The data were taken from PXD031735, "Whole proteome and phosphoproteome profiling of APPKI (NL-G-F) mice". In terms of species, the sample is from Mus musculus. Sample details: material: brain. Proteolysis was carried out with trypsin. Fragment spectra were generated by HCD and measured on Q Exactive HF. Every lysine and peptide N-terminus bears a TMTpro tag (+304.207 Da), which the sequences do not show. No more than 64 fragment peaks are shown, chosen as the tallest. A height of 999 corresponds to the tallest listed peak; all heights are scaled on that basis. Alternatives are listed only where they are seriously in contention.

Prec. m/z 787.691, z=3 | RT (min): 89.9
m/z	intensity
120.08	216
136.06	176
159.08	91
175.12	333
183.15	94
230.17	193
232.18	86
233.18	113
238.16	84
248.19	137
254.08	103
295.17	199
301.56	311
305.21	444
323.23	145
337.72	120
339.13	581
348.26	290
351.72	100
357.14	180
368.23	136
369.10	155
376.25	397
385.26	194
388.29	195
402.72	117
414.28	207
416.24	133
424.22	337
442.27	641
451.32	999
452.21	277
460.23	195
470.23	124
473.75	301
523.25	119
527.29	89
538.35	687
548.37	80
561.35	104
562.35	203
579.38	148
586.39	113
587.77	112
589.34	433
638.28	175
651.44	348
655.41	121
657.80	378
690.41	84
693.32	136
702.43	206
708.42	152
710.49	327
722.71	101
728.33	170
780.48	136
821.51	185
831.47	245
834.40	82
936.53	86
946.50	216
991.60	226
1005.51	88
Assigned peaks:
y1: 451.32
y2: 538.35
y3: 651.44
y4: 780.48
b1: 442.27
b2: 589.34
b2^2: 295.17
b3: 702.43
b3^2: 351.72
b4: 831.47
b4^2: 416.24
b5: 946.50
b5^2: 473.75
a1: 414.28
a2: 561.35
imm(F): 120.08
cleaved tag: 305.21
Plausible peptides: {"HFLEDS(+79.97)S(+79.97)DDAELSK": "99%"}
Mods: phosphorylation on S6 and phosphorylation on S7
Elemental formula: C83[13C]14H153N19[15N]4O40P2
Backbone bonds with an ion: 9 of 13
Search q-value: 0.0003
Neutral mass: 2360.051 Da